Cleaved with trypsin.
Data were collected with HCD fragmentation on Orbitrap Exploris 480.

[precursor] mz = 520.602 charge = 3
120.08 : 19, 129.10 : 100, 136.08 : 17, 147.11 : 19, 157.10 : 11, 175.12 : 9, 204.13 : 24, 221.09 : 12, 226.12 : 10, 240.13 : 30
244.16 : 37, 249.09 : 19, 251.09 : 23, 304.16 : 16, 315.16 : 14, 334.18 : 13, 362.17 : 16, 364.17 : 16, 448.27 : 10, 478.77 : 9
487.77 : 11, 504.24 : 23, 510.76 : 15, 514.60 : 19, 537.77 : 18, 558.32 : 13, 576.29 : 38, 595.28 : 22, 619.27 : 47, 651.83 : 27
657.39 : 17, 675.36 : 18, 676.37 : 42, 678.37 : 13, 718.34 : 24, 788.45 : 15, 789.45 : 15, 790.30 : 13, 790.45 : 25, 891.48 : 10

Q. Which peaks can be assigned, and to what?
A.
y1	175.12
y2	304.16
y4	504.24
y5	619.27
y6	718.34
y9(2+)	537.77
y10(2+)	595.28
y11(2+)	651.83
b2-H2O	240.13
precursor-H2O(3+)	514.60

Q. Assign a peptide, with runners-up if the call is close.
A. EKLDLDKVDAEER, 99%

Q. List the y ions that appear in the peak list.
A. y1, y2, y4, y5, y6, y9, y10 and y11.

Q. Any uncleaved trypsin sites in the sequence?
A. 2 (after K2 and K7).

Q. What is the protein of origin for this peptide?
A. ANK_REP_REGION domain-containing protein (CELE_F22G12.4, O45398), residues 351 to 363.

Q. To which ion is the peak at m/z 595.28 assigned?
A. Ion: y10(2+). m/z: 595.28. Corresponds to the last 10 residues (DLDKVDAEER), charge 2+.